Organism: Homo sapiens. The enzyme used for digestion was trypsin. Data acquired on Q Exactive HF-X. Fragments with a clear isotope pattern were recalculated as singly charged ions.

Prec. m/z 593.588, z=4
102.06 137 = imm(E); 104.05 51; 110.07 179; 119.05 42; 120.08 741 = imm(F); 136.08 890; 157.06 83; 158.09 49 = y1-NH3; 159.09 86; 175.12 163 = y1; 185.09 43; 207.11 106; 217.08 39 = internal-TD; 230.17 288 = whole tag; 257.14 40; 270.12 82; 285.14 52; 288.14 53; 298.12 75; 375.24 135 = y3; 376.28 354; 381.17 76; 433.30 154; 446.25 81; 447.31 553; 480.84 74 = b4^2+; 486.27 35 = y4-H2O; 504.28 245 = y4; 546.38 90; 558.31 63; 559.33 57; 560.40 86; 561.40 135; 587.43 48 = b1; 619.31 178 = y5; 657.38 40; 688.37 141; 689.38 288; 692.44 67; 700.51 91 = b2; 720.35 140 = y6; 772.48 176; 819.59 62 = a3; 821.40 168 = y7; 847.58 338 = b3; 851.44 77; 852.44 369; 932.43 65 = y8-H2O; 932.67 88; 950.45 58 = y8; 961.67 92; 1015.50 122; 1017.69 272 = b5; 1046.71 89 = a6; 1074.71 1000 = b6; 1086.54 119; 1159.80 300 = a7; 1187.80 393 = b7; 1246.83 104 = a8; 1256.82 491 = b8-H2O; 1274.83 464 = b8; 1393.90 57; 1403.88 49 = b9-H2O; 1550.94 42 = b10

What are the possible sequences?
[TMT6plex]-K[TMT6plex]LFIGGLSFETTDESLR
Confidence: near certain

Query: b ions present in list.
b1, b2, b3, b4, b5, b6, b7, b8 and b10.

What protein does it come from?
Heterogeneous nuclear ribonucleoprotein A1 (HNRNPA1, P09651), residues 15 to 31 (shared; other genes: 2).

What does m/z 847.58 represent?
mz=847.58; ion=b3; description=the first 3 residues (KLF), charge 1+

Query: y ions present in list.
y1, y3, y4, y5, y6, y7 and y8.